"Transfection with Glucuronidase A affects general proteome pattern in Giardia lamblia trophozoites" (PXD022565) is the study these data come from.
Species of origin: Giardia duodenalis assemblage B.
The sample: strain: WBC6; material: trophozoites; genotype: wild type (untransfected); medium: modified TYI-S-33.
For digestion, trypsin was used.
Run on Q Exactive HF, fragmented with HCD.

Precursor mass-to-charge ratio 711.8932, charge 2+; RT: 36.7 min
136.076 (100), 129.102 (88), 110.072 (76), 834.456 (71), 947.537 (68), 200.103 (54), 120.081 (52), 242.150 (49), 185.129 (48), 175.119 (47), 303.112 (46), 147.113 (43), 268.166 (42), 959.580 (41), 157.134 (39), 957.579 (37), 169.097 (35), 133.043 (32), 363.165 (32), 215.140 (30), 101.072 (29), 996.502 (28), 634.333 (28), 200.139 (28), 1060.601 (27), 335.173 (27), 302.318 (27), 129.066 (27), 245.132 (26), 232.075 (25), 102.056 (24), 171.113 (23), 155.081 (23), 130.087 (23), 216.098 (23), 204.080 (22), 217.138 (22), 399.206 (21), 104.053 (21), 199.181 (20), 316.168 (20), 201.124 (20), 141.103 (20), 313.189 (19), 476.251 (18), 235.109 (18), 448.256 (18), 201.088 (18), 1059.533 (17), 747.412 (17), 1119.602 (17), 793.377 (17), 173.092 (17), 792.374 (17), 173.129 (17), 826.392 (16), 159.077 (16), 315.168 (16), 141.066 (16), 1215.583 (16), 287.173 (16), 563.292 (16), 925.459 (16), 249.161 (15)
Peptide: GAAYLLSLAC[+57.0215]QKK - confident, 99%
Molecular formula: C63H107N17O18S | Theoretical neutral mass: 1421.7701 Da | Matched intensity: 36% | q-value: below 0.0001 | Precursor neutral mass: 1421.772 Da
Interpreted peaks: y1 = 147.113, y4 = 563.292, y5 = 634.333, y6 = 747.412, y7 = 834.456, y8 = 947.537, b2 = 129.066, b3 = 200.103, b4 = 363.165, b5 = 476.251, y1-H2O = 129.102, y1-NH3 = 130.087, a2 = 101.072, a4 = 335.173, a5 = 448.256, C(cam) immonium = 133.043, Y immonium = 136.076